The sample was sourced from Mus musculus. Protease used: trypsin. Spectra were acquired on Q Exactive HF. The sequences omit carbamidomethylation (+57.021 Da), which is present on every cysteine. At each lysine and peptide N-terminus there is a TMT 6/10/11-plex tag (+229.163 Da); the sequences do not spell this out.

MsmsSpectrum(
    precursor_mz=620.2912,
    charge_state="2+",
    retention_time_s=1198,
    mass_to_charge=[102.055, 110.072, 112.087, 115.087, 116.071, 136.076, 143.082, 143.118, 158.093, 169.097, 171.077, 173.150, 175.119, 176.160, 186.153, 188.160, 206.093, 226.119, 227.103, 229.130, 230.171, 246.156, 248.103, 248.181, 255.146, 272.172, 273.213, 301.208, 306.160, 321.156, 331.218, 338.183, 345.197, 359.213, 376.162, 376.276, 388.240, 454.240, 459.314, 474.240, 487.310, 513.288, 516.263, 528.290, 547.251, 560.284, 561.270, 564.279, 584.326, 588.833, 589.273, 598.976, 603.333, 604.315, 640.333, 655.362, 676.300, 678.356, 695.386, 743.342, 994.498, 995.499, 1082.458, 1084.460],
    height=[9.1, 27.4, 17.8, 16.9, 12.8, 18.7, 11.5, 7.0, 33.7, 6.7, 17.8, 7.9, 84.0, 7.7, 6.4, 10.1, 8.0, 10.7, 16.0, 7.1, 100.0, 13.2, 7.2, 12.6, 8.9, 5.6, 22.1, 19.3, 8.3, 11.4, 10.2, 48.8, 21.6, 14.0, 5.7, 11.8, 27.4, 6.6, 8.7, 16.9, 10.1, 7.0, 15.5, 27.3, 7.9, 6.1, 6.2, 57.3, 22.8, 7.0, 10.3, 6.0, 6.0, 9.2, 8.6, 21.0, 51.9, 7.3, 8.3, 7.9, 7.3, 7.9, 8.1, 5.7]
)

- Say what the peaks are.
  immonium E = 102.06 | immonium R-NH3 = 112.09 | immonium Y = 136.08 | y1-NH3 = 158.09 | y1 = 175.12 | whole tag = 230.17 | y2-NH3 = 321.16 | a1 = 331.22 | y2 = 338.18 | b1 = 359.21 | b2 = 474.24 | y4-NH3 = 547.25 | b3 = 561.27 | y4 = 564.28 | b4 = 676.30

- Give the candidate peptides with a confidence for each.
  EDSDPEYR
Reliability: 0.99

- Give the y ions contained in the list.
  y1, y2 and y4.